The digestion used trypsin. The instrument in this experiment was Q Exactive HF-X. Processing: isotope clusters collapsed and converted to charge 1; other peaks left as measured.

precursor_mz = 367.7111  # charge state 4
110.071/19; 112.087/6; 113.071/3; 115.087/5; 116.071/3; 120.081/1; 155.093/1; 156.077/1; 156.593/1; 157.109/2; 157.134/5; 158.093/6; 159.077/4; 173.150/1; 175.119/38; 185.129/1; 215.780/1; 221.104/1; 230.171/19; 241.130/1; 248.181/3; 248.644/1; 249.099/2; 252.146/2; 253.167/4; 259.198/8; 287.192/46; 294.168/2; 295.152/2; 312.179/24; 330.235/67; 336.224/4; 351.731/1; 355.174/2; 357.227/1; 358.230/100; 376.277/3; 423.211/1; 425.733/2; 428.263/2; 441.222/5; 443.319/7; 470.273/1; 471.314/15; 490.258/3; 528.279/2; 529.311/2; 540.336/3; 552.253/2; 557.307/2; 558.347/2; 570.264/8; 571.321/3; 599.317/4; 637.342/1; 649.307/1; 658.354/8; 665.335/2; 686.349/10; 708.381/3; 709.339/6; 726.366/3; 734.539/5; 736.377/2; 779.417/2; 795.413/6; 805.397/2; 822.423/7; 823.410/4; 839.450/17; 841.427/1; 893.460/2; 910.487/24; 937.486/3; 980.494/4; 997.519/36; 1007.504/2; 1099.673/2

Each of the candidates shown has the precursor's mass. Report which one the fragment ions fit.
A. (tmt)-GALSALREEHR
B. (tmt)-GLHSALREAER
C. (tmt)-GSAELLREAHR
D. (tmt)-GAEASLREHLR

A, namely (tmt)-GALSALREEHR.

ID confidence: 99%
Peak annotations:
* 358.23 = b2
* 330.24 = a2
* 287.19 = b1
* 175.12 = y1
* 997.52 = y8
* 312.18 = y2
* 910.49 = y7
* 230.17 = tag ion
* 110.07 = Imm-H
* 839.45 = y6
* 471.31 = b3
* 570.26 = y4
* 259.20 = a1
* 443.32 = a3
* 822.42 = y6-NH3
* 158.09 = y1-NH3
* 709.34 = y5-NH3
* 112.09 = Imm-R-NH3
* 441.22 = y3
* 157.13 = internal-AL-CO
* 159.08 = internal-SA
* 980.49 = y8-NH3
* 726.37 = y5
* 540.34 = b4-H2O
* 490.26 = y8-H2O++
* 893.46 = y7-NH3
* 295.15 = y2-NH3
* 428.26 = internal-SALR
* 355.17 = y5-NH3++
* 157.11 = y1-H2O
* 294.17 = y2-H2O
* 558.35 = b4
* 528.28 = internal-LREE
* 552.25 = y4-H2O
* 185.13 = internal-AL
* 470.27 = internal-ALRE
* 156.59 = y2++
* 423.21 = y3-H2O